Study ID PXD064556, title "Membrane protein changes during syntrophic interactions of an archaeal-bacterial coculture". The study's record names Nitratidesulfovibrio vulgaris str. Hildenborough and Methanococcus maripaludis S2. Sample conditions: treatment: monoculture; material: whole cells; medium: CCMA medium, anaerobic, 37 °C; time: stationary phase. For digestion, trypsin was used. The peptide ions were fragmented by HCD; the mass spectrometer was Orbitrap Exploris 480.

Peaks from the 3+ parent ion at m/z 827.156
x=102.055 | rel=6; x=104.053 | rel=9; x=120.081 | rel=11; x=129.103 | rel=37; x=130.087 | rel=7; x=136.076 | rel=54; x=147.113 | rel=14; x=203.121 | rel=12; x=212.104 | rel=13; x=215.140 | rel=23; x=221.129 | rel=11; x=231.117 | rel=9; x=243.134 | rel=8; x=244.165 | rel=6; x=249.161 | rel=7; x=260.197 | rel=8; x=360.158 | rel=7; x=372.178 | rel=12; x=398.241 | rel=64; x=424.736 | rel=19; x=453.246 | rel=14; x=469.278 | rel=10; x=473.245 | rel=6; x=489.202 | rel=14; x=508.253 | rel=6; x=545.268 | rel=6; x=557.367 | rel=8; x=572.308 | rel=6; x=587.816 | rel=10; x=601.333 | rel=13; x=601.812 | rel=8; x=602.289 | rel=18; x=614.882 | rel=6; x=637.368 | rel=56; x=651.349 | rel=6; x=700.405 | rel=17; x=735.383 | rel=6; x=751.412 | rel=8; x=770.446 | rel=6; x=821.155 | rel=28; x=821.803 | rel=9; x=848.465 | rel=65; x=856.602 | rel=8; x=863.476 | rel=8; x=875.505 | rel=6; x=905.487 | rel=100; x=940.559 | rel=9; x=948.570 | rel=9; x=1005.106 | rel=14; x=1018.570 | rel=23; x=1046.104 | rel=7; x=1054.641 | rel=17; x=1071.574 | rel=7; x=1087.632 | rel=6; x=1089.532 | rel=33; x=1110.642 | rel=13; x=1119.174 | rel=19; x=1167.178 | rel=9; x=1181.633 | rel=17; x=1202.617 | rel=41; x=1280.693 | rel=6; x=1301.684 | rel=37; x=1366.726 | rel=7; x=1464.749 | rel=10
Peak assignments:
m/z 147.113: y1 +K
m/z 260.197: y2 +L
m/z 557.367: y9(2+)
m/z 614.882: y10(2+) +D
m/z 770.446: y13(2+) +PVD
m/z 948.570: y16(2+) +SRI
m/z 1005.106: y17(2+) +I
m/z 1054.641: y18(2+) +V
m/z 1119.174: y19(2+) +E
m/z 243.134: b2 +EL
m/z 372.178: b3 +E
m/z 940.559: b8
m/z 1366.726: b12
m/z 1110.642: b19(2+)
m/z 1167.178: b20(2+) +L
m/z 129.103: y1-18
m/z 130.087: y1-17
m/z 102.055: a1
m/z 215.140: a2
m/z 821.155: parent-18(3+)
ID: ELEVISRIPVDDEKLKEILLK (confidence 50%); ELEVISRLPVDDEKLKEILLK (confidence 50%)
Leucine and isoleucine cannot be told apart here.
Observed mass: 2478.446 Da
Probably co-isolated: MVEEIKPDFIVYIGPNPAAPGPK/3 at m/z 828.11, with b2 231.117, y2 244.165, b3 360.158, y4 398.241, y5 469.278, b4 489.202, b5 602.289, y7 637.368, y8 751.412, y9 848.465, y10 905.487, y11 1018.570, b9 1089.532, y12 1181.633, b10 1202.617, b11 1301.684, b12 1464.749